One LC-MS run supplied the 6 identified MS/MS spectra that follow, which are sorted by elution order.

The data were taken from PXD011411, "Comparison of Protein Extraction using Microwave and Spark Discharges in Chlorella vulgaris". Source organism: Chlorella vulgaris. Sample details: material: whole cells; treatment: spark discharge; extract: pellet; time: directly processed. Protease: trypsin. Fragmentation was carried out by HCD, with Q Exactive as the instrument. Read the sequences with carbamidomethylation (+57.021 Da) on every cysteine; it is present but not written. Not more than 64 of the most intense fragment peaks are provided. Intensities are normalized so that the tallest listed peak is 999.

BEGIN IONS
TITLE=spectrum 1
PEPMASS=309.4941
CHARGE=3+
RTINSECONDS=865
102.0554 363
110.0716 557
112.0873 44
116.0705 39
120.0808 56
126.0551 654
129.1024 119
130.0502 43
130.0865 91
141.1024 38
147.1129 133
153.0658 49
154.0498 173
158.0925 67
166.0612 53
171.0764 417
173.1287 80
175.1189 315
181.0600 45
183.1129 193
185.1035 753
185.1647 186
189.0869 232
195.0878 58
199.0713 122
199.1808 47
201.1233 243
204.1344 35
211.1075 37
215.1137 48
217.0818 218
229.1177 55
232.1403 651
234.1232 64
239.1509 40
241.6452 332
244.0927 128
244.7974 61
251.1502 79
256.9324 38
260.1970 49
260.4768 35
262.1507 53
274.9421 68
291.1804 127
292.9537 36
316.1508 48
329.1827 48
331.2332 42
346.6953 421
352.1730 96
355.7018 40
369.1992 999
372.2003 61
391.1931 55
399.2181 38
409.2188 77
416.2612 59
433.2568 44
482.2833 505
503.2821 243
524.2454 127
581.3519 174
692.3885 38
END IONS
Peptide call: ESEVIHGR
ID confidence: 0.99
Other contenders: none
Cleavages seen: 7 of 7; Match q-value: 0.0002
Annotation:
* 102.0554 = a1
* 110.0716 = immonium H
* 112.0873 = immonium R-17
* 158.0925 = y1-17
* 175.1189 = y1
* 185.1035 = y3^2+
* 189.0869 = a2
* 195.0878 = HG internal
* 199.0713 = b2-18
* 201.1233 = EV-28 internal
* 211.1075 = EV-18 internal
* 215.1137 = y2-17
* 217.0818 = b2
* 229.1177 = EV internal
* 232.1403 = y2
* 241.6452 = y4^2+
* 251.1502 = IH internal
* 291.1804 = y5^2+
* 316.1508 = SEV internal
* 346.6953 = y6-18^2+
* 352.1730 = y3-17
* 355.7018 = y6^2+
* 369.1992 = y3
* 399.2181 = y7^2+
* 482.2833 = y4
* 581.3519 = y5
* 692.3885 = y6-18

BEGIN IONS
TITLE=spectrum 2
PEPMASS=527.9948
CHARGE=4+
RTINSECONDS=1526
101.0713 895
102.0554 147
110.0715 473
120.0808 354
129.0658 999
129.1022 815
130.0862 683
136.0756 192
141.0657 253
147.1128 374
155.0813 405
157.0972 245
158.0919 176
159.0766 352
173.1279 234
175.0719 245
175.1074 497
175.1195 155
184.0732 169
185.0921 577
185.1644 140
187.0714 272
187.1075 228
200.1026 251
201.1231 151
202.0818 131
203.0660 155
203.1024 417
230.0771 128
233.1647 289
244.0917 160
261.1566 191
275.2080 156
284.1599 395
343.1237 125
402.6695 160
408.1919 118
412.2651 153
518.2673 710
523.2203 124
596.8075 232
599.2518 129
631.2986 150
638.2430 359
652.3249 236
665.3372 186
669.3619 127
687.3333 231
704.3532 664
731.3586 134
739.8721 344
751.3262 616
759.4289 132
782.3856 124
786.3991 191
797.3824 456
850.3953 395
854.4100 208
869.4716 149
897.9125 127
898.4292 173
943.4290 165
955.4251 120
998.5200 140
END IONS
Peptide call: AGADSNDASQGHETVEQHKK
ID confidence: 0.99
Other contenders: none
Cleavages seen: 14 of 19; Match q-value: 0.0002
Annotation:
* 101.0713 = a2
* 102.0554 = immonium E
* 110.0715 = immonium H
* 129.0658 = b2
* 129.1022 = y1-18
* 130.0862 = y1-17
* 147.1128 = y1
* 200.1026 = b3
* 244.0917 = GAD internal
* 275.2080 = y2
* 412.2651 = y3
* 596.8075 = y10^2+
* 652.3249 = y11-17^2+
* 669.3619 = y5
* 704.3532 = y12^2+
* 731.3586 = y13-17^2+
* 739.8721 = y13^2+
* 797.3824 = y14^2+
* 854.4100 = y15^2+
* 869.4716 = y7
* 897.9125 = y16^2+
* 955.4251 = y17^2+
* 998.5200 = y8
Probably mixed in: TTVLDDM(+15.99)NK (2+, m/z 526.75): b2 203.1024, y2 261.1566, y3 408.1919, y4 523.2203, y5 638.2430, y6 751.3262, y7 850.3953

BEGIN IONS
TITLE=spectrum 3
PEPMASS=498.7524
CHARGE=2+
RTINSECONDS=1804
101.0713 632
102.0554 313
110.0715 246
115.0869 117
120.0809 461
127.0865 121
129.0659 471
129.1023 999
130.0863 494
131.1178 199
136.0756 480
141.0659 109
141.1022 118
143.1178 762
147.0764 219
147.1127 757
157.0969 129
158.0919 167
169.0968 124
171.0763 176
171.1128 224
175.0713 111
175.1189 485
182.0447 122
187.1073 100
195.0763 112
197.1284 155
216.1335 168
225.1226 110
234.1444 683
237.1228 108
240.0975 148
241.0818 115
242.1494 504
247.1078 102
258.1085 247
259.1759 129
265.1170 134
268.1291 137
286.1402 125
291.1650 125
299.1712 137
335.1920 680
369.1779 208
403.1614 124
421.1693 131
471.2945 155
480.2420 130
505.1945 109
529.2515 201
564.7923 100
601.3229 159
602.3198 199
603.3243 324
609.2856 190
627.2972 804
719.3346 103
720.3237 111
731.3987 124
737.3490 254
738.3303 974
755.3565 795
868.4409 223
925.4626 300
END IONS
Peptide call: AGLQEYTSK
ID confidence: 0.99
Other contenders: none
Cleavages seen: 7 of 8; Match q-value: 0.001
Annotation:
* 101.0713 = a2
* 102.0554 = immonium E
* 129.0659 = b2
* 129.1023 = y1-18
* 130.0863 = y1-17
* 136.0756 = immonium Y
* 143.1178 = GL-28 internal
* 147.1127 = y1
* 171.1128 = GL internal
* 216.1335 = y2-18
* 234.1444 = y2
* 237.1228 = YT-28 internal
* 240.0975 = QE-18 internal
* 242.1494 = b3
* 247.1078 = YT-18 internal
* 258.1085 = QE internal
* 265.1170 = YT internal
* 299.1712 = GLQ internal
* 335.1920 = y3
* 369.1779 = y6-18^2+
* 403.1614 = QEY-18 internal
* 421.1693 = QEY internal
* 480.2420 = y4-18
* 609.2856 = y5-18
* 627.2972 = y5
* 737.3490 = y6-18
* 738.3303 = y6-17
* 755.3565 = y6
* 868.4409 = y7
* 925.4626 = y8

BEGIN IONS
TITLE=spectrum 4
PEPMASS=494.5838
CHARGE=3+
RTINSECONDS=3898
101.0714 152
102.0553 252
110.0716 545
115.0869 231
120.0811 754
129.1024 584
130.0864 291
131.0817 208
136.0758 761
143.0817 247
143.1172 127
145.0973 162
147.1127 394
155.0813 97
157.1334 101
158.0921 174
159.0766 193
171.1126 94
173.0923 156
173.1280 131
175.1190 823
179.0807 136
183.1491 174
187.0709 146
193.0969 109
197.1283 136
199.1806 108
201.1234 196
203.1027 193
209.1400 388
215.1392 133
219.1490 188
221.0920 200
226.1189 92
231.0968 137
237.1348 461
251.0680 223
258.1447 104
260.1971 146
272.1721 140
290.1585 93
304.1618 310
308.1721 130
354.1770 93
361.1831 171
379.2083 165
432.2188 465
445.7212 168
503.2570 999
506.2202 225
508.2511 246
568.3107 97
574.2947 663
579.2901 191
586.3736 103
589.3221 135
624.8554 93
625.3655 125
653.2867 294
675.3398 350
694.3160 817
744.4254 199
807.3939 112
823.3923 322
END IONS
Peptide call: HVAAEADLTAAAADR
ID confidence: 0.99
Other contenders: none
Cleavages seen: 12 of 14; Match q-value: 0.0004
Annotation:
* 102.0553 = immonium E
* 110.0716 = immonium H
* 115.0869 = AA-28 internal
* 143.0817 = AA internal
* 143.1172 = VA-28 internal
* 145.0973 = TA-28 internal
* 155.0813 = TA-18 internal
* 158.0921 = y1-17
* 159.0766 = AD-28 internal
* 171.1126 = VA internal
* 173.0923 = TA internal
* 175.1190 = y1
* 187.0709 = AD internal
* 197.1283 = LT-18 internal
* 209.1400 = a2
* 215.1392 = LT internal
* 237.1348 = b2
* 290.1585 = b3-18
* 308.1721 = b3
* 361.1831 = y3
* 379.2083 = b4
* 432.2188 = y4
* 445.7212 = b9-18^2+
* 503.2570 = y5
* 508.2511 = b5
* 574.2947 = y6
* 579.2901 = b6
* 675.3398 = y7
* 694.3160 = b7
* 807.3939 = b8

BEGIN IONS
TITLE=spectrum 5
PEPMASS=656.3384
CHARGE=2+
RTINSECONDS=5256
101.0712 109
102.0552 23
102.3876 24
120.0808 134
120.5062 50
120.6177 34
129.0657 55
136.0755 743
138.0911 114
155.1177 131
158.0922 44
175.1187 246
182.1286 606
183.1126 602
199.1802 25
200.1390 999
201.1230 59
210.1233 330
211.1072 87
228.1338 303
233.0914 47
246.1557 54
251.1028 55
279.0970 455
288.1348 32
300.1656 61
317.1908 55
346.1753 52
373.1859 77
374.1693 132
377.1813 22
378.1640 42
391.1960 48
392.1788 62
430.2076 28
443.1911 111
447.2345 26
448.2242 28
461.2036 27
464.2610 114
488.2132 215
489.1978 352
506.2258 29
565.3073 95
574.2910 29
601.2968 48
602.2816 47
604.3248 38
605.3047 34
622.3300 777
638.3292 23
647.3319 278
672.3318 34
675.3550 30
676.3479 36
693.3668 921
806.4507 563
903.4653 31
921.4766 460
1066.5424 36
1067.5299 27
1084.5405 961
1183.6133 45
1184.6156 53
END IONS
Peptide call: QVYDLAGTFAAR
ID confidence: 0.99
Other contenders: none
Cleavages seen: 11 of 11; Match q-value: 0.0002
Annotation:
* 101.0712 = a1
* 120.0808 = immonium F
* 129.0657 = AG internal
* 136.0755 = immonium Y
* 158.0922 = y1-17
* 175.1187 = y1
* 200.1390 = a2
* 210.1233 = b2-18
* 211.1072 = b2-17
* 228.1338 = b2
* 246.1557 = y2
* 251.1028 = YD-28 internal
* 279.0970 = YD internal
* 300.1656 = y3-17
* 317.1908 = y3
* 373.1859 = b3-18
* 374.1693 = b3-17
* 377.1813 = AGTF internal
* 378.1640 = VYD internal
* 391.1960 = b3
* 392.1788 = YDL internal
* 447.2345 = y4-17
* 464.2610 = y4
* 488.2132 = b4-18
* 489.1978 = b4-17
* 506.2258 = b4
* 565.3073 = y5
* 601.2968 = b5-18
* 602.2816 = b5-17
* 604.3248 = y6-18
* 605.3047 = y6-17
* 622.3300 = y6
* 647.3319 = parent-18^2+
* 672.3318 = b6-18
* 675.3550 = y7-18
* 693.3668 = y7
* 806.4507 = y8
* 903.4653 = y9-18
* 921.4766 = y9
* 1084.5405 = y10
* 1183.6133 = y11
* 1184.6156 = y11 isotope

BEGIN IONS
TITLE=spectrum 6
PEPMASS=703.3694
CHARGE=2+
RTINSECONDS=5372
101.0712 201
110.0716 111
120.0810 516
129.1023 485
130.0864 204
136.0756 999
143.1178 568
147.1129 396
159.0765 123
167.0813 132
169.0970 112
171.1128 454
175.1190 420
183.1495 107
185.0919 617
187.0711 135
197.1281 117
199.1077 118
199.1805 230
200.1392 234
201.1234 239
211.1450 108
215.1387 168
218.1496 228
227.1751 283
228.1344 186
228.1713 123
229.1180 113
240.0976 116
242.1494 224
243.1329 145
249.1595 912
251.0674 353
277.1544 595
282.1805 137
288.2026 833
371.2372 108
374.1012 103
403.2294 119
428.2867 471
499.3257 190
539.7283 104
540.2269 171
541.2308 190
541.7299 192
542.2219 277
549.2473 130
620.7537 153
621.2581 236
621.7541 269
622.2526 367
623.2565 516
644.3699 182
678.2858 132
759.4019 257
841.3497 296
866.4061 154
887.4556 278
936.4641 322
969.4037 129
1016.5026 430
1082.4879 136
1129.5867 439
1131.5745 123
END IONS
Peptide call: LYLEQDQLDIR
ID confidence: 0.99
Other contenders: none
Cleavages seen: 8 of 10; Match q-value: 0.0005
Annotation:
* 101.0712 = immonium Q
* 136.0756 = immonium Y
* 175.1190 = y1
* 249.1595 = a2
* 277.1544 = b2
* 288.2026 = y2
* 403.2294 = y3
* 644.3699 = y5
* 759.4019 = y6
* 887.4556 = y7
* 1016.5026 = y8
* 1129.5867 = y9